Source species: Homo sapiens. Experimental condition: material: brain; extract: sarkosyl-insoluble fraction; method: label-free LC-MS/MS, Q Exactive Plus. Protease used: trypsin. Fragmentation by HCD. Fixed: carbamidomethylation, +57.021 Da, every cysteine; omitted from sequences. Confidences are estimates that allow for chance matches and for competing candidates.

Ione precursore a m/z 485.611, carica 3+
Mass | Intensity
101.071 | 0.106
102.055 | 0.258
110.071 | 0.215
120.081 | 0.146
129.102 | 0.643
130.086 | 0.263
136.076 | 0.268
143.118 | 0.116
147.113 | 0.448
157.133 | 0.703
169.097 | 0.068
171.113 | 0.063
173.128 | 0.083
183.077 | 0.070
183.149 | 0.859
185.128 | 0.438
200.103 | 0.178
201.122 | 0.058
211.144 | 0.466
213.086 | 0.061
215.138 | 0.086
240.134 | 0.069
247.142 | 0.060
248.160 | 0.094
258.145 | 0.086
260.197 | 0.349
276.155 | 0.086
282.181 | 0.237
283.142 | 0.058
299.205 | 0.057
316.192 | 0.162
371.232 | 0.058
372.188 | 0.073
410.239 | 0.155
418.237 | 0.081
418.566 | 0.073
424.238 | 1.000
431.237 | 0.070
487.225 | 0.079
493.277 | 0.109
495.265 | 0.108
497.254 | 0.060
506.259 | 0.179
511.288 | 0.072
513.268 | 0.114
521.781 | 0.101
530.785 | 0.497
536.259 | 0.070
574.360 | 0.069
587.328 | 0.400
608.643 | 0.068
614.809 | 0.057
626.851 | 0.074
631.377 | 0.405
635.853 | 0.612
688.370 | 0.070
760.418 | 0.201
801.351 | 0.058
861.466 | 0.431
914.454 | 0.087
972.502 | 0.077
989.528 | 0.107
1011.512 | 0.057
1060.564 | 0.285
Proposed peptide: LAPLAQTEGGKEIK 99%
Mods: none
Theoretical neutral mass: 1453.8140 Da
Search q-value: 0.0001
Protein match: Ankyrin-3 (ANK3, Q12955)
Residues: 3077-3090
Protein's organism: Homo sapiens
Order not fixed by the main ion series: L1-A2, G10-E12
Peak identities: 147.113: y1 | 260.197: y2 | 574.360: y5 | 631.377: y6 | 316.192: y6++ | 760.418: y7 | 861.466: y8 | 431.237: y8++ | 989.528: y9 | 495.265: y9++ | 1060.564: y10 | 530.785: y10++ | 587.328: y11++ | 635.853: y12++ | 424.238: y12+++ | 185.128: b2 | 282.181: b3 | 129.102: y1-H2O | 130.086: y1-NH3 | 371.232: y3-H2O | 972.502: y9-NH3 | 521.781: y10-H2O++ | 626.851: y12-H2O++ | 157.133: a2 | 169.097: internal-AP | 183.149: internal-PL-CO | 200.103: internal-AQ | 211.144: internal-PL | 240.134: internal-KE-H2O | 258.145: internal-KE | 372.188: internal-EGGK | 410.239: internal-PLAQ | 511.288: internal-PLAQT | 101.071: Imm-Q | 102.055: Imm-E